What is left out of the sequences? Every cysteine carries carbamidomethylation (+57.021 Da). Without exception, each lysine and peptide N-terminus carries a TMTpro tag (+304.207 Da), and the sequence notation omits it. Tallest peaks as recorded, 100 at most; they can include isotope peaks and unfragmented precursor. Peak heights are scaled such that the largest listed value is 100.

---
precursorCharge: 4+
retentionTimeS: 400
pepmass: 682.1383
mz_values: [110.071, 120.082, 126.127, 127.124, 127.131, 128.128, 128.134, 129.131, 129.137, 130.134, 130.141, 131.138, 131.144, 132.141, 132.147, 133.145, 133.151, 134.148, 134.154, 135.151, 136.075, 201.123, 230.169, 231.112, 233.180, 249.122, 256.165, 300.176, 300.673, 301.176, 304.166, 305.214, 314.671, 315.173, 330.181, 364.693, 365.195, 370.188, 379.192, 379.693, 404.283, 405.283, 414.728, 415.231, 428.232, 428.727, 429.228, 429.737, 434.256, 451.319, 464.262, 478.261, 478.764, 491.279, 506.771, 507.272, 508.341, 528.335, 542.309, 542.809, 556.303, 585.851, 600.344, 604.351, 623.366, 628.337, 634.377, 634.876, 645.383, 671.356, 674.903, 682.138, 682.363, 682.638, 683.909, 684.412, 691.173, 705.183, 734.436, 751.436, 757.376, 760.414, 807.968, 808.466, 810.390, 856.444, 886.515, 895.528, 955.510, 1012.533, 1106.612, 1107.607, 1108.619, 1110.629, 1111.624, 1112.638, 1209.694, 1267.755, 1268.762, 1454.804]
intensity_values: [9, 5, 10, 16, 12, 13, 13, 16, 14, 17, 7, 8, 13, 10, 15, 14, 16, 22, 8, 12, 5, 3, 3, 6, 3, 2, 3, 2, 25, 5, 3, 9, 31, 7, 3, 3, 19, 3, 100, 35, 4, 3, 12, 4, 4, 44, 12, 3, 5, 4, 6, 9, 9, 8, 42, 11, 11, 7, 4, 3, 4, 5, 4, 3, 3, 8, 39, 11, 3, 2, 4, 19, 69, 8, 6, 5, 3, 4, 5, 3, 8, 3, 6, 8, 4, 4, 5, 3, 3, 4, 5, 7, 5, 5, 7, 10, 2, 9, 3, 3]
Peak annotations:
- 451.319: y1
- 508.341: y2
- 623.366: y3
- 528.335: y4²⁺
- 585.851: y5²⁺
- 1267.755: y6
- 634.377: y6²⁺
- 683.909: y7²⁺
- 734.436: y8²⁺
- 807.968: y9²⁺
- 434.256: b1
- 491.279: b2
- 628.337: b3
- 314.671: b3²⁺
- 757.376: b4
- 379.192: b4²⁺
- 856.444: b5
- 428.727: b5²⁺
- 955.510: b6
- 478.261: b6²⁺
- 1012.533: b7
- 506.771: b7²⁺
- 556.303: b8²⁺
- 674.903: y7-H2O²⁺
- 370.188: b4-H2O²⁺
- 671.356: b10-H2O²⁺
- 600.344: a3
- 682.138: precursor⁴⁺
- 201.123: int. TV
- 231.112: int. FT-H2O
- 249.122: int. FT
- 256.165: int. VVG
- 304.166: int. GVF
- 645.383: int. PDK
- 760.414: int. PDKD
- 110.071: immonium H
- 120.082: immonium F
- 305.214: intact tag
- 126.127: reporter
- 127.124: reporter
- 127.131: reporter
- 128.128: reporter
- 128.134: reporter
- 129.131: reporter
- 129.137: reporter
- 130.134: reporter
- 130.141: reporter
- 131.138: reporter
- 131.144: reporter
- 132.141: reporter
- 132.147: reporter
- 133.145: reporter
- 133.151: reporter
- 134.148: reporter
- 134.154: reporter
- 135.151: reporter
- 315.173: b3²⁺ iso1
- 379.693: b4²⁺ iso1
- 429.228: b5²⁺ iso1
- 478.764: b6²⁺ iso1
- 507.272: b7²⁺ iso1
- 634.876: y6²⁺ iso1
- 684.412: y7²⁺ iso1
- 808.466: y9²⁺ iso1
- 1268.762: y6 iso1
Proposed peptides:
1) EGHEVVGVFTVPDKDGK, 0.99
Modifications: only the fixed ones
Monoisotopic mass: 2724.5268 Da
Precursor error: -1.0 ppm
Cleavages seen: 16 of 16
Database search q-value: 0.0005
Source protein: Cytosolic 10-formyltetrahydrofolate dehydrogenase (ALDH1L1, O75891)
Residues: 22-38
Observed mass: 2724.524 Da
Order not shown by the fragments: none

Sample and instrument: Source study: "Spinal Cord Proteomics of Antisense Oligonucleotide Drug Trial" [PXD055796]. Sample: Homo sapiens. Conditions of this sample: run type: fraction series; material: spinal cord tissue; extract: high-pH reversed-phase peptide fraction; fraction: 86. Proteolysis was carried out with trypsin. Instrument used: Orbitrap Astral. Fragmentation used: HCD.